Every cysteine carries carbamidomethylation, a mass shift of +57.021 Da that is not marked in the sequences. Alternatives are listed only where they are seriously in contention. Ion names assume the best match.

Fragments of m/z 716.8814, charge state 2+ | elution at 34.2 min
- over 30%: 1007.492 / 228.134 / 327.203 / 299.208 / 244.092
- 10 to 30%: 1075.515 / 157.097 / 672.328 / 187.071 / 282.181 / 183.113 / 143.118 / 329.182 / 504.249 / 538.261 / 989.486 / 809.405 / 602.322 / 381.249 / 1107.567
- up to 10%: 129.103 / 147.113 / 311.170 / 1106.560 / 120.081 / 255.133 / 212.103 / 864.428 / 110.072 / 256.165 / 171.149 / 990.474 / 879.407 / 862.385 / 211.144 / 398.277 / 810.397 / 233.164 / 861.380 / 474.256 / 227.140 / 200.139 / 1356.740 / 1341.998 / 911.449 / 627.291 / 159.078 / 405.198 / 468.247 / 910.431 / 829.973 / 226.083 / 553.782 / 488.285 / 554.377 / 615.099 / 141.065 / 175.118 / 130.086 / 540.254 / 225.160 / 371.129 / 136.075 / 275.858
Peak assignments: y1 +K = 147.113; y4 +SSF = 468.247; y6 +GF = 672.328; y7 +H = 809.405; y7(2+) = 405.198; y8 +T = 910.431; y9 +P = 1007.492; y9(2+) = 504.249; y10 +V = 1106.560; y10(2+) = 553.782; b2 +VG = 157.097; b3 +A = 228.134; b4 +V = 327.203; y1-17 = 130.086; y9-18 = 989.486; y9-17 = 990.474; b10-18(2+) = 474.256; a2 = 129.103; a3 = 200.139; a4 = 299.208; internal-PTHGF = 540.254; internal-PTHGFS = 627.291; immonium H = 110.072; immonium F = 120.081
Candidate peptides:
#1 VGAVVPTHGFSSFK - secure, 99%
Mods: none; Theoretical neutral mass: 1431.7510 Da; Share of listed intensity explained: 58%; Cleavages seen: 9 of 13; Source protein: Soluble calcium-activated nucleotidase 1 (CANT1, Q8WVQ1); Taxon: Homo sapiens

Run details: Sample source (organism): Homo sapiens. The experiment used HCD for fragmentation.